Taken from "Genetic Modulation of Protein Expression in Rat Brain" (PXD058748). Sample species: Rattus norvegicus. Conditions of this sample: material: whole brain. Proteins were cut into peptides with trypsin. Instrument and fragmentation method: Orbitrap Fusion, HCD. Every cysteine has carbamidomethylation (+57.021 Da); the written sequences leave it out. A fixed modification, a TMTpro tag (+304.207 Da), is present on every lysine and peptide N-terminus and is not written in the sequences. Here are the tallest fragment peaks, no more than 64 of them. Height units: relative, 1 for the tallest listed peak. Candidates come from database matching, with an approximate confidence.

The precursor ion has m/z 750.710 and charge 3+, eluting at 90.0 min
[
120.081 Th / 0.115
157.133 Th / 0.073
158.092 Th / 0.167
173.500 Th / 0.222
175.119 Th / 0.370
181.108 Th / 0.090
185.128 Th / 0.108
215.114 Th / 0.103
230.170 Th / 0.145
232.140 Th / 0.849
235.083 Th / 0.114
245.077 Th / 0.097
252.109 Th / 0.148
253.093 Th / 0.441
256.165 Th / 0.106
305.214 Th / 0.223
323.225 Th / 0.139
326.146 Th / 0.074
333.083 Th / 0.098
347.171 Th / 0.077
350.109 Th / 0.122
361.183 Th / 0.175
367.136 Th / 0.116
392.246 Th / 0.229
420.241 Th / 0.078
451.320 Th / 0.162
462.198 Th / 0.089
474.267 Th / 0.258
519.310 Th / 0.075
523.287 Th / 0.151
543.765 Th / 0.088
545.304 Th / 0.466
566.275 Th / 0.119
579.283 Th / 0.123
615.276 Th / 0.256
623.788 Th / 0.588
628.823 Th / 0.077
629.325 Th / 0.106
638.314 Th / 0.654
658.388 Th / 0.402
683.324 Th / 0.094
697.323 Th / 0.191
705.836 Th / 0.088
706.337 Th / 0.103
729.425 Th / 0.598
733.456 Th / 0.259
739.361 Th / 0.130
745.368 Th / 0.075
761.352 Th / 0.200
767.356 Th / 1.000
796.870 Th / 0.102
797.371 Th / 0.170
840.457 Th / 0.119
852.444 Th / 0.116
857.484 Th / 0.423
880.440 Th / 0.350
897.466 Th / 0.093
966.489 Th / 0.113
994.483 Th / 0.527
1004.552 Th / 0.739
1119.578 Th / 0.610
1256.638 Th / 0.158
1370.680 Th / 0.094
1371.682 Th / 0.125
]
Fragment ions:
- y1 +R, 175.119
- y2 +G, 232.140
- y3 +E, 361.183
- y4 +L, 474.267
- y5 +A, 545.304
- y6 +L, 658.388
- y7 +A, 729.425
- y8 +Q, 857.484
- y9 +F, 1004.552
- y10 +D, 1119.578
- y11 +H, 1256.638
- y11++, 628.823
- y12 +N, 1370.680
- b1 +S, 392.246
- b2 +M, 523.287
- b3 +D, 638.314
- b4 +E, 767.356
- b5 +L, 880.440
- b6 +N, 994.483
- b7++ +H, 566.275
- b8++ +D, 623.788
- b9++ +F, 697.323
- b10++ +Q, 761.352
- b11++ +A, 796.870
- y1-NH3, 158.092
- y2-NH3, 215.114
- y8-NH3, 840.457
- y8-H2O++, 420.241
- b8-NH3++, 615.276
- a4, 739.361
- a5, 852.444
- a6, 966.489
- internal AL-CO, 157.133
- internal AL, 185.128
- internal DE, 245.077
- internal NH, 252.109
- internal HD, 253.093
- internal ALA, 256.165
- internal FQA, 347.171
- internal NHD, 367.136
- internal DFQA, 462.198
- F immonium, 120.081
- whole tag, 305.214
- y11++ iso1, 629.325
- b11++ iso1, 797.371
- y12 iso1, 1371.682
Peptide call: SMDELNHDFQALALEGR (99%)
Molecular formula: C90[13C]7H153N25[15N]2O32S
Calculated monoisotopic mass: 2249.1071 Da
Intensity explained: 85%
Bonds covered: 16 of 16
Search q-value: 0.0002
Observed mass: 2249.108 Da